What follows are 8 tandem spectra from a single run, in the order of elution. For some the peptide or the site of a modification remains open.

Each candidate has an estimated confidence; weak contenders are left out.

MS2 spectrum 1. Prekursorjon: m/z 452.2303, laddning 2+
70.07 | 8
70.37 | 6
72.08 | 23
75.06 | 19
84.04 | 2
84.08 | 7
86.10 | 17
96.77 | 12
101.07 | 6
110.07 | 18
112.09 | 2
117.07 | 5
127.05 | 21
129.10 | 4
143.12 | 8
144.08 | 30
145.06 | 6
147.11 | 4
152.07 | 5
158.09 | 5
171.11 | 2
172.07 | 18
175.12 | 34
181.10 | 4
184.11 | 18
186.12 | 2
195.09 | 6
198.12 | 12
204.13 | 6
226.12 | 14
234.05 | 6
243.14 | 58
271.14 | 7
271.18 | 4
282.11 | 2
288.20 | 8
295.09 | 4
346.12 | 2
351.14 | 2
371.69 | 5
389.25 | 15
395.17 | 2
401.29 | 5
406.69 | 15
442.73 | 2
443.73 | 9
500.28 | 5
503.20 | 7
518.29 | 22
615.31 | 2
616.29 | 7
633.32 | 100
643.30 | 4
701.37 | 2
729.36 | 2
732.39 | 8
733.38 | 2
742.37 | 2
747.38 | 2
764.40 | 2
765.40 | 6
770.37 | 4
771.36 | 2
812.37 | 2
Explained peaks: y1 175.12, y2 288.20, y3 389.25, y4 518.29, y5 633.32, y6 732.39, b1 172.07, b2 271.14, y1-NH3 158.09, y2-NH3 271.18, y4-H2O 500.28, y5-H2O 615.31, a1 144.08, a2 243.14, DET internal 346.12, imm. V 72.08, imm. E-H2O 84.04, imm. L/I 86.10, imm. R-NH3 112.09
Matches:
1. [Carbamidomethyl]-NVDETLR | 90%
Precursor error: +0.3 ppm | Precursor neutral mass: 902.446 Da | Stretches of unproven order: none

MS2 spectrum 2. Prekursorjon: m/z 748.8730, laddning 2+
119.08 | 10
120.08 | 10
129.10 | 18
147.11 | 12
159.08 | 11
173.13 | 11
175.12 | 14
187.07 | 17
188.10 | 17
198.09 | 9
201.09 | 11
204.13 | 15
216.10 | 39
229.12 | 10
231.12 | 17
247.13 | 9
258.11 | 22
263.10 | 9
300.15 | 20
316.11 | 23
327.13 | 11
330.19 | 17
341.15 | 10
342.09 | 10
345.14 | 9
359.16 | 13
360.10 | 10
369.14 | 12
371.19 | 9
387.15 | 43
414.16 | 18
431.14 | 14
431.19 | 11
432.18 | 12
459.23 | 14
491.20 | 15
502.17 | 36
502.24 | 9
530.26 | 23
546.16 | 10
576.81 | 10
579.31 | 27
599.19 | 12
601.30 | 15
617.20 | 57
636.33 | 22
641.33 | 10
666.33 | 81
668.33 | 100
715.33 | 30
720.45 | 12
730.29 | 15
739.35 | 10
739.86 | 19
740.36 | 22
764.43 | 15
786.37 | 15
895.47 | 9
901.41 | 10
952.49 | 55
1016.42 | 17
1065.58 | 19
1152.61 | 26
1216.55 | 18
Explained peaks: y1 147.11, y5 579.31, y6 764.43, y7 895.47, y8 952.49, y9 1065.58, y10 1152.61, y10^2 576.81, y11^2 641.33, b2 216.10, b3 345.14, b4 432.18, y1-H2O 129.10, b2-H2O 198.09, b3-H2O 327.13, b4-H2O 414.16, b8-NH3 901.41, a2 188.10, precursor-H2O^2 739.86, precursor-NH3^2 740.36
Matches:
1. NTESLGMK[Carbamidomethyl]PTAYK | 70%
Precursor neutral mass: 1495.731 Da

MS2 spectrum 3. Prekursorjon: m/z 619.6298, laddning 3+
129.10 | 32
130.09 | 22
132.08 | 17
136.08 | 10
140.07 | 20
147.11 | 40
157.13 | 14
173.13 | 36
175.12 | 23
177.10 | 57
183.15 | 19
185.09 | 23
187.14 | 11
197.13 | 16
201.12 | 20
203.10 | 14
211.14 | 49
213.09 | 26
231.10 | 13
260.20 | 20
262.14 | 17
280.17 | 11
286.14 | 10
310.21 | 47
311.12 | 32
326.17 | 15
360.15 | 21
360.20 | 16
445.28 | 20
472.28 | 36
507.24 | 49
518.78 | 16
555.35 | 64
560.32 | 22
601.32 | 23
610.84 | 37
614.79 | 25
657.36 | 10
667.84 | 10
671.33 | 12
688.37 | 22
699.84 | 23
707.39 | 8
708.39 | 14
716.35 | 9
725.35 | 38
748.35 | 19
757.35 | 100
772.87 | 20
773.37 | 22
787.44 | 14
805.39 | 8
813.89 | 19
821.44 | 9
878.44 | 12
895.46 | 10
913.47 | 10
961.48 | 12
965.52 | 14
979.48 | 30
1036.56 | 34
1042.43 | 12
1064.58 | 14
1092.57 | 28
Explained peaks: y1 147.11, y2 262.14, y4 472.28, y6 657.36, y8 895.46, y11^2 614.79, y12^2 671.33, y13^2 699.84, y14^2 757.35, y15^2 813.89, b2 231.10, y1-H2O 129.10, y1-NH3 130.09, y8-NH3 878.44, y13-CH4SO^2 667.84, y14-CH4SO^2 725.35, y14-H2O^2 748.35, b2-H2O 213.09, b3-H2O 326.17, a2 203.10, LN[Deamidated]G internal 286.14
Matches:
1. ETLN[Deamidated]GLM[Oxidation]ADHTGQPLDK | 90%
Precursor error: +2.9 ppm | Precursor neutral mass: 1855.868 Da | Stretches of unproven order: E1-T2, M7-D9, H10-T11, G12-Q13, P14-L15

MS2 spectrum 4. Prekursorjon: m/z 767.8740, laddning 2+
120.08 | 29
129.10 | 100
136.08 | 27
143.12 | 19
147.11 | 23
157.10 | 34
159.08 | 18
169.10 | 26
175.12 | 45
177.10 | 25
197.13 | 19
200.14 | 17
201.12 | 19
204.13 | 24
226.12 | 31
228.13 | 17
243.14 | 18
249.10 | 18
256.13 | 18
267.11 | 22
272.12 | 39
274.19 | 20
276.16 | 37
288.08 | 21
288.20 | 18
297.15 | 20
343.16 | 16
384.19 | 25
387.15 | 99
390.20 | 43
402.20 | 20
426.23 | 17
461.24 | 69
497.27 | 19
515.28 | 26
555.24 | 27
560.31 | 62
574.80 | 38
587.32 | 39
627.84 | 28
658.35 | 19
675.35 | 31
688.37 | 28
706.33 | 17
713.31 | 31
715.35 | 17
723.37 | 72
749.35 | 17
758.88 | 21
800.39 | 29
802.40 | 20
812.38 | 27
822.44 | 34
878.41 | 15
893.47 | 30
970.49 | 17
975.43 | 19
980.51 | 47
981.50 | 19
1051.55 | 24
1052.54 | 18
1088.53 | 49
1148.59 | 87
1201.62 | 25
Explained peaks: y2 276.16, y3 390.20, y4 461.24, y5 560.31, y6 723.37, y7 822.44, y8 893.47, y9 980.51, y10 1051.55, y11 1148.59, y11^2 574.80, b2 157.10, b3 272.12, b4 387.15, b6 555.24, b8 713.31, b9 812.38, b10 975.43, y6-NH3 706.33, a2 129.10, precursor-H2O^2 758.88, AS internal 159.08, PA internal 169.10, NK internal 243.14, PAS internal 256.13, GDD internal 288.08, PASAV internal 426.23, imm. Y 136.08
Matches:
1. VGDDPASAVYVANKE | 99%
Precursor error: +1.5 ppm | Precursor neutral mass: 1533.733 Da | Stretches of unproven order: V1-G2, K14-E15

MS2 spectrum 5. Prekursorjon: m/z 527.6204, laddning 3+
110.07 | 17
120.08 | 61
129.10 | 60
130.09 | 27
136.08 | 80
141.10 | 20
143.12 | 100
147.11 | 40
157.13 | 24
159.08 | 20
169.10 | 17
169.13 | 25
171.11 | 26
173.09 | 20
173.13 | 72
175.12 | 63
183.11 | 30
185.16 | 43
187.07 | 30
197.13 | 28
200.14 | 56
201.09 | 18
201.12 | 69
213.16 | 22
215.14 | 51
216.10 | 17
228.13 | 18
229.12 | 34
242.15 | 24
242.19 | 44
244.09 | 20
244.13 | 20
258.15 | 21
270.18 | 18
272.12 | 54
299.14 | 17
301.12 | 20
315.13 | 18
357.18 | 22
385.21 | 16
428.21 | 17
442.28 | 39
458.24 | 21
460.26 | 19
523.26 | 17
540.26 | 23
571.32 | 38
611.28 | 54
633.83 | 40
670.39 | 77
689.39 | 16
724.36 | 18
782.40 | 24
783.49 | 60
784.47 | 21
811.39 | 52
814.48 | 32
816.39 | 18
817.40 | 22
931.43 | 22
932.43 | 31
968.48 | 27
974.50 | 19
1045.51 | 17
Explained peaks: y1 147.11, y9 968.48, y12^2 633.83, b2 201.12, y1-H2O 129.10, y1-NH3 130.09, y2-H2O 258.15, y10-NH3^2 540.26, b2-H2O 183.11, a2 173.13, imm. H 110.07
Matches:
1. LSIGLQDNAHALAEK selected as M+1 | 80%
Precursor neutral mass: 1579.839 Da (M+1 peak)

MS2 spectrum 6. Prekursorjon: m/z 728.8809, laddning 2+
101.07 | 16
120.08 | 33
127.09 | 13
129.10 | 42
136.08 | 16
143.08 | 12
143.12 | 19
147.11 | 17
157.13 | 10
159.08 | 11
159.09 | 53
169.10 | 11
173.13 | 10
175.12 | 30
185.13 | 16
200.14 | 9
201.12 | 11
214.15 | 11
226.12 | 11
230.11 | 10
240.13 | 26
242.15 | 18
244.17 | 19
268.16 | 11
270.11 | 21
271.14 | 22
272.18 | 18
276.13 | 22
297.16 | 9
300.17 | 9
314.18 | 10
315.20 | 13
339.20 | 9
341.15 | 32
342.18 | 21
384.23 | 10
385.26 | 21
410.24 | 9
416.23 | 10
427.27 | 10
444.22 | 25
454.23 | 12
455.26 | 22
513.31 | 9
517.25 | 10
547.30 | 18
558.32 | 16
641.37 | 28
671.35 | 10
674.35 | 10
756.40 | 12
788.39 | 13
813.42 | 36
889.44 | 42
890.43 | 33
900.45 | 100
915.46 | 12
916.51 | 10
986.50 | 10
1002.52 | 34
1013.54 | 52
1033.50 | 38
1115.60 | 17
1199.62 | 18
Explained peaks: y1 175.12, y3 385.26, y4 513.31, y5 641.37, y6 756.40, y7 813.42, y8 900.45, y9 1013.54, y10 1199.62, b2 159.08, b4 444.22, b3-H2O 240.13, QPL internal 339.20, imm. Q 101.07, imm. W 159.09
Matches:
1. ASVWLSGN[Deamidated]QQPLR | 98%
Precursor error: +0.2 ppm | Precursor neutral mass: 1455.747 Da | Stretches of unproven order: A1-S2, P11-L12

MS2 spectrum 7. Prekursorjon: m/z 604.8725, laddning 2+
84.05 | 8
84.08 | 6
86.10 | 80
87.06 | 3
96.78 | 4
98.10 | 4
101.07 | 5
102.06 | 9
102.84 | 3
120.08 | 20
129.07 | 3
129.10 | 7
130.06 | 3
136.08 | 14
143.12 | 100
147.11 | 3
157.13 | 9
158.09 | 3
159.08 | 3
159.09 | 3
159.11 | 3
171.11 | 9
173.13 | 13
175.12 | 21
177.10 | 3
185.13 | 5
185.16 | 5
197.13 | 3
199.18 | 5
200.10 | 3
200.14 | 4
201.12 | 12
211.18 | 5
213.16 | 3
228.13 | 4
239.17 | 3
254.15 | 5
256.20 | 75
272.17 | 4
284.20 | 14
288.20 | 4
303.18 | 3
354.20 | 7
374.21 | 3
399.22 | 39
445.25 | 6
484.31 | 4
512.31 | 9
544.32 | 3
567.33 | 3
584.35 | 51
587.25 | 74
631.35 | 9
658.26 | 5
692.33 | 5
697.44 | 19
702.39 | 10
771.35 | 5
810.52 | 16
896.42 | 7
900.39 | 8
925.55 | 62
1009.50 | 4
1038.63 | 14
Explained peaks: y1 175.12, y2 303.18, y5 584.35, y6 697.44, y7 810.52, y8 925.55, y9 1038.63, b1 171.11, b2 284.20, b3 399.22, b4 512.31, y1-NH3 158.09, y5-NH3 567.33, a1 143.12, a2 256.20, a4 484.31, AL-CO internal 157.13, AL internal 185.13, imm. Q-NH3 84.05, imm. L/I 86.10, imm. Q 101.07
Matches:
1. [Carbamidomethyl]-LLDILPALQR | 85%
Precursor error: +1.3 ppm | Precursor neutral mass: 1207.730 Da | Stretches of unproven order: P6-L8

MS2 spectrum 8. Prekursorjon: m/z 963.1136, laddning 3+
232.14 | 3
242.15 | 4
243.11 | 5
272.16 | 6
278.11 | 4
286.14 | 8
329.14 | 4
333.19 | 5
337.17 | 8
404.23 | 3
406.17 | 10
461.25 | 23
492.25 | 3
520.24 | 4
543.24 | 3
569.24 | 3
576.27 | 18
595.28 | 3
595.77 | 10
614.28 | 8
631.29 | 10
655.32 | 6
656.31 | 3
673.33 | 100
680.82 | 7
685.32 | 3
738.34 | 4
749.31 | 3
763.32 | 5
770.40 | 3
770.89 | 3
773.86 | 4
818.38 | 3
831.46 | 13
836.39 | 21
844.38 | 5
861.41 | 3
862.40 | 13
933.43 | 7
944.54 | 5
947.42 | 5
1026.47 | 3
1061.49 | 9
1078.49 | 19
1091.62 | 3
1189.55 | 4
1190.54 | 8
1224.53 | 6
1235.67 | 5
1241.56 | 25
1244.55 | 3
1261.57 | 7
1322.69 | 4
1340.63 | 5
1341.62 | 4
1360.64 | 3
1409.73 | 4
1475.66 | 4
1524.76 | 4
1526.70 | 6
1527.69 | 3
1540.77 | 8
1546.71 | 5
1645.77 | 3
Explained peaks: none made
Matches: no reliable match
Precursor neutral mass: 2886.319 Da

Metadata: Recorded for this sample: organism: Synechococcus; treatment: cyanophage infection. For digestion, trypsin was used. Fragmentation was carried out by HCD, with Q Exactive as the instrument.